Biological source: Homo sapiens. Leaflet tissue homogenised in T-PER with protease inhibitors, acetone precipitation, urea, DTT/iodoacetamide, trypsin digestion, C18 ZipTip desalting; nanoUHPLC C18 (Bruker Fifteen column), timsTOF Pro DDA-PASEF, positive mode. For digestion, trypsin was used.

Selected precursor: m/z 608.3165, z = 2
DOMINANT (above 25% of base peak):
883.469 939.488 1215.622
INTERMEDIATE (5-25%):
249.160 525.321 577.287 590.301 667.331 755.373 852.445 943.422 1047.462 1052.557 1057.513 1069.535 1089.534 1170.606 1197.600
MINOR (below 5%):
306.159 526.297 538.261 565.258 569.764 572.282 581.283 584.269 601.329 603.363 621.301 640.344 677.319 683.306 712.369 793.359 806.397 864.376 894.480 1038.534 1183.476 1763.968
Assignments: 667.331 y5, 852.445 y6, 939.488 y7, 1052.557 y8, 712.369 b5, 1069.535 b8, 249.160 a2, 1215.622 precursor
Assignment: YISK(+57.02)YELDK - fairly high
Mods: carbamidomethylation on K4; Calculated monoisotopic mass: 1214.6183 Da; Matched intensity: 52%; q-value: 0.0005; Protein match: Complement C3 (C3, P01024); Location: 1428-1436; Protein's organism: Homo sapiens; Precursor neutral mass: 1214.618 Da; Stretches of unproven order: E6-D8